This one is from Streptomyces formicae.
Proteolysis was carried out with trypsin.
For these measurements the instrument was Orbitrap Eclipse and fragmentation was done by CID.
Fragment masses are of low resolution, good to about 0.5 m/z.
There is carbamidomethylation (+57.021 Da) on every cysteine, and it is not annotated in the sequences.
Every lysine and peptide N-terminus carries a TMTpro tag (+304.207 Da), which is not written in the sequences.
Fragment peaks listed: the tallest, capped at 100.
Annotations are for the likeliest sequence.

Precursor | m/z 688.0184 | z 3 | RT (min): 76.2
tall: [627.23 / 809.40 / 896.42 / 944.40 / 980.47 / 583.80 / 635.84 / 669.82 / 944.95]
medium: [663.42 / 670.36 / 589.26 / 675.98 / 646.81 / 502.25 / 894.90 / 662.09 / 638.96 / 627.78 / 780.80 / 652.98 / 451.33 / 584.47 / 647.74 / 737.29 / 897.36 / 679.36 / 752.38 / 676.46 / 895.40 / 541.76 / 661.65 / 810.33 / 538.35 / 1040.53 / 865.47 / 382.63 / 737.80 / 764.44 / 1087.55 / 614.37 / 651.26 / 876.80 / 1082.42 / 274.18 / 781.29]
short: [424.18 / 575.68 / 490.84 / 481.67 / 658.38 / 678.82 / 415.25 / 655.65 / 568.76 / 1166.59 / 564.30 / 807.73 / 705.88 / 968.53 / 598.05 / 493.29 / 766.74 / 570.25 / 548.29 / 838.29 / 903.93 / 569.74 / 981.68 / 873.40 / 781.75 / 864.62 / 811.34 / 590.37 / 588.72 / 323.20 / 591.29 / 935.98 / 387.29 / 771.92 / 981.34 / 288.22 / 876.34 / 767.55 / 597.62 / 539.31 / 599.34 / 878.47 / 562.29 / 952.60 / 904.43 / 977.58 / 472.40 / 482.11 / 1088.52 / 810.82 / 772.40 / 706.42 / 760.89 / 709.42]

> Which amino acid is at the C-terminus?
R, that is, arginine.

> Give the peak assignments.
274.18 (y2), 387.29 (y3), 502.25 (y4), 541.76 (y9(2+)), 564.30 (b3), 583.80 (b8(2+)), 589.26 (y5), 590.37 (y5 isotope), 599.34 (y10(2+)), 627.23 (b9(2+)), 646.81 (b10-H2O(2+)), 663.42 (b4), 737.29 (b11(2+)), 752.38 (y6), 764.44 (b5), 780.80 (b12(2+)), 809.40 (y7), 810.33 (y7 isotope), 865.47 (b6), 894.90 (b14(2+)), 896.42 (y8), 897.36 (y8 isotope), 944.40 (b15(2+)), 980.47 (b7), 981.34 (b7 isotope), 1082.42 (y9), 1166.59 (b8)

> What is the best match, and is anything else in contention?
GTTVTTDWSGYSDLVR
Estimated probability: 0.99

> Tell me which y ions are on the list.
y2, y3, y4, y5, y6, y7, y8, y9 and y10.